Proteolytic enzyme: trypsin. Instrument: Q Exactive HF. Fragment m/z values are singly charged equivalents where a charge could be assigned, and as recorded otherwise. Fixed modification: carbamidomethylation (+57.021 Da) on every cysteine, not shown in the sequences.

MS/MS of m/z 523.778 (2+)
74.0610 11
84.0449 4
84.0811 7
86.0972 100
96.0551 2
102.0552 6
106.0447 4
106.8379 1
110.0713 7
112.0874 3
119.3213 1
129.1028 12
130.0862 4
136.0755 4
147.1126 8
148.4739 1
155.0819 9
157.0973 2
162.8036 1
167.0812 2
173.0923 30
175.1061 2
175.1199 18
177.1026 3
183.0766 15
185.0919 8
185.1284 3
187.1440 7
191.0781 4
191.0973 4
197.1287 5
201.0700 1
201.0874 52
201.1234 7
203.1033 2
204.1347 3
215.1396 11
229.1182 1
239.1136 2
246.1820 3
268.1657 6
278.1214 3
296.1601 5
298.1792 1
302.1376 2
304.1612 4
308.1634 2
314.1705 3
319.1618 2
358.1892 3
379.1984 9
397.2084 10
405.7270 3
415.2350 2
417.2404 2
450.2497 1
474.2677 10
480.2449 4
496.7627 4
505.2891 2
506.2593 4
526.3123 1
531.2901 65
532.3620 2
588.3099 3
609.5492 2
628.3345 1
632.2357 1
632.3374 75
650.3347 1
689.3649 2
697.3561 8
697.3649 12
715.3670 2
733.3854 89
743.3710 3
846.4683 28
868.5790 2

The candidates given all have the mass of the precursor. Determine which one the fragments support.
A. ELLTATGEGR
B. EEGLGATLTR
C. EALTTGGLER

C. Ion types: b and y; matched: 1 for A, 1 for B and 9 for C.

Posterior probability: 99%
Ions assigned: 86.10 Imm-L/I | 733.39 y7 | 632.34 y6 | 531.29 y5 | 201.09 b2 | 173.09 a2 | 846.47 y8 | 175.12 y1 | 183.08 b2-18 | 74.06 Imm-T | 215.14 int(LT) | 474.27 y4 | 397.21 b4-18 | 185.09 int(TT-18) | 187.14 int(LT-28) | 102.06 a1 | 296.16 b3-18 | 197.13 int(LT-18) | 84.04 Imm-E-18 | 304.16 y2 | 185.13 int(AL) | 112.09 Imm-R-17 | 314.17 b3 | 358.19 y7-18^2 | 203.10 int(TT) | 175.11 int(TT-28) | 450.25 y9-18^2